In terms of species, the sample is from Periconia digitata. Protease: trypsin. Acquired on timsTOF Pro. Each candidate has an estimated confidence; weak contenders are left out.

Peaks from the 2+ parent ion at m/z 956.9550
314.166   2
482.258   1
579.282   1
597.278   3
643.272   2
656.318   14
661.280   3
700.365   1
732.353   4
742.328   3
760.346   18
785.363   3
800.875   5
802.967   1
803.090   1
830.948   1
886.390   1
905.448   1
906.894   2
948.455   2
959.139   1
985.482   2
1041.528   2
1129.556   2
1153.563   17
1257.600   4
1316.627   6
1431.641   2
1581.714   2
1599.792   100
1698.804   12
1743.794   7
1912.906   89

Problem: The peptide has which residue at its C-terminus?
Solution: Lysine (K)

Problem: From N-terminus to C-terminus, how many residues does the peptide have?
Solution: The peptide is 18 residues long.

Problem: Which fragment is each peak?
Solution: y6 at 656.318, y7 at 785.363, y9 at 985.482, y11 at 1153.563, y12 at 1316.627, y13 at 1431.641, y16 at 1698.804, b3 at 314.166, b5 at 482.258, b6 at 597.278, b7 at 760.346, b10 at 1041.528, b12 at 1257.600, y15-H2O at 1581.714, b6-H2O at 579.282, b7-H2O at 742.328, a7 at 732.353, precursor-NH3^2 at 948.455, precursor at 1912.906

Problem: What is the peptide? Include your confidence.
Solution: VDVPADYPALSEPEDPAK
Probability: 99%

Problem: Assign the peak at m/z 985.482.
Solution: m/z 985.482 = y9; the last 9 residues (LSEPEDPAK), charge 1+.